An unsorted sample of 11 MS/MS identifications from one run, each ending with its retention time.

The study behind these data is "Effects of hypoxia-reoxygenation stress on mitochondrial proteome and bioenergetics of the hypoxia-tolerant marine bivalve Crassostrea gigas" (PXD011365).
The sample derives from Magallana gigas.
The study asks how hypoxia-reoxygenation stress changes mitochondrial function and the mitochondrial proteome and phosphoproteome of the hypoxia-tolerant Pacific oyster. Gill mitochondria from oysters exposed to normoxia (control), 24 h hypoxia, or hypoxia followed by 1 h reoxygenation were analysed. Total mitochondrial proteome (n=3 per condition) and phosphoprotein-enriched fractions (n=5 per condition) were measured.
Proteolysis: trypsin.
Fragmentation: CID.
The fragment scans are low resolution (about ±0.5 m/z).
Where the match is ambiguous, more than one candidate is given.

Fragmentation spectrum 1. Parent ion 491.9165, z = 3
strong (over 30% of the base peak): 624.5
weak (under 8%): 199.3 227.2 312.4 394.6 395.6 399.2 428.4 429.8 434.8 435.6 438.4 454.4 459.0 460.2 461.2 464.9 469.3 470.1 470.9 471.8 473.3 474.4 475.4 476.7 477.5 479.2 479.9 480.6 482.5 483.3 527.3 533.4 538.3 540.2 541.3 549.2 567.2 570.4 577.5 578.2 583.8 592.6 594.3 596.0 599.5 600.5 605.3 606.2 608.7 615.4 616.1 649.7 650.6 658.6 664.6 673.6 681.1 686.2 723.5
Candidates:
1) LLGDSM[Oxidation]TGITNHAK | almost certain, 99%
Annotation: 199.3 is a2; 227.2 is b2; 538.3 is y10++; 624.5 is y12++; 681.1 is y13++
tR = 28.2 min

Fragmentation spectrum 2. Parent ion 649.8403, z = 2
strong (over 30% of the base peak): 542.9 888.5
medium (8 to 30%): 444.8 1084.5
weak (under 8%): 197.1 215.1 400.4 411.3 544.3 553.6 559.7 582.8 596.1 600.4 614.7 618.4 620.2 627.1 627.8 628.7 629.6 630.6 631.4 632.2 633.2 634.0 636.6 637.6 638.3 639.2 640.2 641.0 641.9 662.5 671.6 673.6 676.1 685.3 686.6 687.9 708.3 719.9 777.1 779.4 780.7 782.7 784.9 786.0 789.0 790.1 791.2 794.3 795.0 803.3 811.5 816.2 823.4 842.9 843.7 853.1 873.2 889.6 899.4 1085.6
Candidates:
1) TLPVPEFDPQR | almost certain, 99%
Annotation: 197.1 is b2-H2O; 400.4 is y3; 411.3 is b4; 444.8 is y7++; 542.9 is y9++; 641.0 is p-H2O++; 888.5 is y7; 889.6 is y7 isotope; 899.4 is b8; 1084.5 is y9; 1085.6 is y9 isotope
tR = 54.3 min

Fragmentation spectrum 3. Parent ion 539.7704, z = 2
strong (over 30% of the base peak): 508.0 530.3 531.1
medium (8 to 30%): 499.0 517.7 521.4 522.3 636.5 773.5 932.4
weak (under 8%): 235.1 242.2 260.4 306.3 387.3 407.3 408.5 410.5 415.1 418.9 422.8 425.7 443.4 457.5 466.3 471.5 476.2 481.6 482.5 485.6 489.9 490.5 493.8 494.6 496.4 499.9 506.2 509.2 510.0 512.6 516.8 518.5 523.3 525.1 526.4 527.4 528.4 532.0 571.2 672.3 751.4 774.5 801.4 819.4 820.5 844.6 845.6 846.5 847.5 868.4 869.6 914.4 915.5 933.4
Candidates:
1) M[Oxidation]SAHQTFLK | almost certain, 99%
Annotation: 235.1 is b2; 242.2 is y2-H2O; 260.4 is y2; 407.3 is y3; 508.0 is y4; 509.2 is y4 isotope; 531.1 is p-H2O++; 571.2 is b5; 636.5 is y5; 672.3 is b6; 773.5 is y6; 774.5 is y6 isotope; 801.4 is b7-H2O; 819.4 is b7; 820.5 is b7 isotope; 844.6 is y7; 845.6 is y7 isotope; 932.4 is b8; 933.4 is b8 isotope
tR = 8.6 min

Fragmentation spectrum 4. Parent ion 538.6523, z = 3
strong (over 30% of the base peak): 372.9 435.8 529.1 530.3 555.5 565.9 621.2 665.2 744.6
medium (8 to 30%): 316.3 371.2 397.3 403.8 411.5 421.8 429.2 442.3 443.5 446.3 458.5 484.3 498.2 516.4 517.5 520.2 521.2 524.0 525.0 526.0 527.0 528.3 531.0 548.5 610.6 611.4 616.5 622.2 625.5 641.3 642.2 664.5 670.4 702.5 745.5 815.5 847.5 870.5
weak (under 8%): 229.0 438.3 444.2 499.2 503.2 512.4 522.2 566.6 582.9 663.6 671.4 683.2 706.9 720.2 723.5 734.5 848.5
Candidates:
1) LKELAPAM[Oxidation]PVIFIR | almost certain, 99%
Annotation: 371.2 is b3; 372.9 is y6++; 435.8 is b8++; 446.3 is y7++; 484.3 is b4 or b9++; 525.0 is b10-H2O++; 530.3 is y9++; 548.5 is y4; 555.5 is b5; 565.9 is y10++; 723.5 is b7; 744.6 is y6; 745.5 is y6 isotope; 870.5 is b8
tR = 55.0 min

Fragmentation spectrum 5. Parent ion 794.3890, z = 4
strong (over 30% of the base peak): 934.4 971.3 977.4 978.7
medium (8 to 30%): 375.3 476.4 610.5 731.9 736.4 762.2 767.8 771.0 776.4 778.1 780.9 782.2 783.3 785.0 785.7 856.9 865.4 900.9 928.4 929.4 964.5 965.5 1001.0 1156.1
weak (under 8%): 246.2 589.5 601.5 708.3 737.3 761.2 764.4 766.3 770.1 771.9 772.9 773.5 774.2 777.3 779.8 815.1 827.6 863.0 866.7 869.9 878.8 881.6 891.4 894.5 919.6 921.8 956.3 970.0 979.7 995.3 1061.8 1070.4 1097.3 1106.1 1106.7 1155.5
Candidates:
1) STGTGKPMEITGTHTEIDVPSAVEM[Oxidation]ITEAR | almost certain, 99%
Annotation: 375.3 is y3; 476.4 is y4; 589.5 is y5; 610.5 is y11++; 736.4 is y6; 737.3 is y6 isotope; 771.0 is b23+++; 815.1 is b16++; 865.4 is y7; 934.4 is b27+++; 964.5 is y8; 971.3 is y27-H2O+++ or b28-H2O+++; 977.4 is y27+++ or b28+++; 978.7 is b19++; 1001.0 is b29+++; 1070.4 is b21++; 1106.1 is b22++; 1156.1 is b23++
tR = 65.2 min

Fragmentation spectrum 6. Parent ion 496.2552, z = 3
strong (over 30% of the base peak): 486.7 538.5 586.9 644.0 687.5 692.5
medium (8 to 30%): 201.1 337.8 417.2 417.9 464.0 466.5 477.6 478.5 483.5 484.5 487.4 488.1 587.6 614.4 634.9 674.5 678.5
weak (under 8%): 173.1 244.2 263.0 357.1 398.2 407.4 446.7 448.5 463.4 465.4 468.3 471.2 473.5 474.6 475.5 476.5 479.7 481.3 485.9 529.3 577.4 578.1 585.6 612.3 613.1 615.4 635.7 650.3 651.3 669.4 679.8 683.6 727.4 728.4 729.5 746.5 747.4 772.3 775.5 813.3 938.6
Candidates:
1) LSNPHYTPEISTK | almost certain, 99%
Annotation: 173.1 is a2; 201.1 is b2; 337.8 is y6++; 407.4 is b7++; 538.5 is y9++; 577.4 is y5; 586.9 is y10++; 634.9 is y11-H2O++; 644.0 is y11++; 674.5 is y6; 678.5 is y12-H2O++; 687.5 is y12++; 775.5 is y7; 813.3 is b7; 938.6 is y8
tR = 30.0 min

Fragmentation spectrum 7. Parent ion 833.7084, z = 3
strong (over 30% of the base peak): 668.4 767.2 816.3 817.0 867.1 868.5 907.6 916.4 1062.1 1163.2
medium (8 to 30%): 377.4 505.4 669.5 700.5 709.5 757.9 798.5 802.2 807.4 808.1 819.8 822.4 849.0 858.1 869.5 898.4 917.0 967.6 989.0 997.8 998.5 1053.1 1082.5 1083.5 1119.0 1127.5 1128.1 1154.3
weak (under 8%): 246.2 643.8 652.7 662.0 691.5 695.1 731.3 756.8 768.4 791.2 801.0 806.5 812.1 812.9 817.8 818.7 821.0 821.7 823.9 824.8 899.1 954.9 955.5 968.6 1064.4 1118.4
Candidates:
1) AVSDTHM[Oxidation]GTADDSLDVTVYQMAR | almost certain, 99%
Annotation: 246.2 is y2; 377.4 is y3; 505.4 is y4; 643.8 is b13-H2O++; 652.7 is b13++; 668.4 is y5; 669.5 is y5 isotope; 700.5 is b14-H2O++; 709.5 is b14++; 756.8 is y13++; 757.9 is b15-H2O++; 767.2 is b15++ or y6; 807.4 is b16-H2O++; 816.3 is b16++; 858.1 is b17-H2O++; 867.1 is b17++; 868.5 is y7; 869.5 is y7 isotope; 898.4 is b9-H2O; 907.6 is b18-H2O++; 916.4 is b9 or b18++; 967.6 is y8; 968.6 is y8 isotope; 989.0 is b19-H2O++; 997.8 is b19++; 1053.1 is b20-H2O++; 1062.1 is b20++; 1082.5 is y9; 1083.5 is y9 isotope; 1127.5 is b21++; 1154.3 is b22-H2O++; 1163.2 is b22++
tR = 54.9 min

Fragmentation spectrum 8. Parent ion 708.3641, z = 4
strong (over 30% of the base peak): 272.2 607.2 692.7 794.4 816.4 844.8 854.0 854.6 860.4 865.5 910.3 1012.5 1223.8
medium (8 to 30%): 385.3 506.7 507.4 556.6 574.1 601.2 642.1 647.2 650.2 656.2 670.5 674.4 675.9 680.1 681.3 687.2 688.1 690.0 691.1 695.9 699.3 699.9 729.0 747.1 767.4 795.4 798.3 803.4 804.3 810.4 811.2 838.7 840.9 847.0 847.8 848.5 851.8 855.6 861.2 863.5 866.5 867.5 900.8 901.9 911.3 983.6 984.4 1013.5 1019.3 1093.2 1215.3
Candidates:
1) QNPELVKQLAEQNLNVFAM[Oxidation]DM[Oxidation]IPR | highly likely, 90%
Annotation: 272.2 is y2; 385.3 is y3; 647.2 is y5; 690.0 is b12++; 747.1 is b13++; 794.4 is y6; 795.4 is y6 isotope; 803.4 is b14++; 860.4 is b15++; 865.5 is y7; 866.5 is y7 isotope; 910.3 is b16++; 983.6 is b17++; 1012.5 is y8; 1013.5 is y8 isotope; 1019.3 is b18++; 1223.8 is b21++
tR = 71.5 min

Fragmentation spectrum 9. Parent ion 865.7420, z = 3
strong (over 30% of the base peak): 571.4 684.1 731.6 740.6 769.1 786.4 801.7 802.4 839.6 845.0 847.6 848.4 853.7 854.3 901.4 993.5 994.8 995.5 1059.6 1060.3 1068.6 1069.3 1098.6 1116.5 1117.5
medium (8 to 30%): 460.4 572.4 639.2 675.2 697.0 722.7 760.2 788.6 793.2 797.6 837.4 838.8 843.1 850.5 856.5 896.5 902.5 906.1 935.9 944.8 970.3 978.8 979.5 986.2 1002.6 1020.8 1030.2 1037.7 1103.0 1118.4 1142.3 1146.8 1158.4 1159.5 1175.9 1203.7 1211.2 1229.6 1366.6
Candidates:
1) SGTDVFTERPLYIGGTDFTM[Oxidation]SER | almost certain, 99%
Annotation: 460.4 is b5; 639.2 is y5; 684.1 is b12++; 697.0 is y12++; 740.6 is b13++; 769.1 is b14++; 786.4 is y6; 788.6 is b15-H2O++; 797.6 is b15++; 837.4 is b8; 896.5 is b17-H2O++; 901.4 is y7; 902.5 is y7 isotope; 944.8 is y16++; 970.3 is b18-H2O++; 986.2 is y17-H2O++; 993.5 is b9; 994.8 is y17++; 1002.6 is y8; 1059.6 is y9; 1068.6 is y18++; 1103.0 is b20++; 1116.5 is y10; 1117.5 is y10 isotope; 1146.8 is b21++; 1175.9 is y20++; 1203.7 is b11; 1211.2 is b22++; 1229.6 is y11; 1366.6 is b12
tR = 66.2 min

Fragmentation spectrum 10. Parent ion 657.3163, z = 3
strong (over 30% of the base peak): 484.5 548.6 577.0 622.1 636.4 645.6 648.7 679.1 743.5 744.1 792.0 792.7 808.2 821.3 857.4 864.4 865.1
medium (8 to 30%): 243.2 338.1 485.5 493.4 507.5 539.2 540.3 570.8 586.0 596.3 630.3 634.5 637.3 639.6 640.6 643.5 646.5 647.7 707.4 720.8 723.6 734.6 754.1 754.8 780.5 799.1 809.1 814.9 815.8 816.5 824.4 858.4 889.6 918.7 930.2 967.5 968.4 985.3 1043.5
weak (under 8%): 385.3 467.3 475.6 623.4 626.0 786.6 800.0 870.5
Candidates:
1) ELLEENFKPYAENAM[Oxidation]R | almost certain, 99%
Annotation: 243.2 is b2; 467.3 is b4-H2O; 475.6 is y8-H2O++; 484.5 is y8++; 493.4 is b8-H2O++; 507.5 is y4; 539.2 is y13+++ or y9-H2O++; 548.6 is y9++; 577.0 is y14+++; 622.1 is y10++; 623.4 is b10-H2O++; 636.4 is y5; 637.3 is y5 isotope; 679.1 is y11++; 707.4 is y6; 723.6 is b12-H2O++; 743.5 is y12++; 780.5 is b13-H2O++; 808.2 is y13++; 857.4 is b7-H2O; 858.4 is b7-H2O isotope; 864.4 is y14++; 870.5 is y7; 889.6 is b15-H2O++; 967.5 is y8; 968.4 is y8 isotope
tR = 51.2 min

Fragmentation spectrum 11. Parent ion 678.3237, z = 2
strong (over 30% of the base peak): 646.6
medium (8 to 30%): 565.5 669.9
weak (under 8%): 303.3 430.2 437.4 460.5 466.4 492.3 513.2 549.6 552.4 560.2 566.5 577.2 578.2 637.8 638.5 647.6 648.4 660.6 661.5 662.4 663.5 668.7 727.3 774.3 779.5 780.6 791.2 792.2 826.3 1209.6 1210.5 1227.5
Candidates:
1) [Gln->pyro-Glu]-QFNGM[Oxidation]VDVYRK | almost certain, 99%
Annotation: 430.2 is b4; 466.4 is y3; 565.5 is y4; 566.5 is y4 isotope; 577.2 is b5; 578.2 is b5 isotope; 779.5 is y6; 780.6 is y6 isotope; 791.2 is b7; 792.2 is b7 isotope
tR = 44.0 min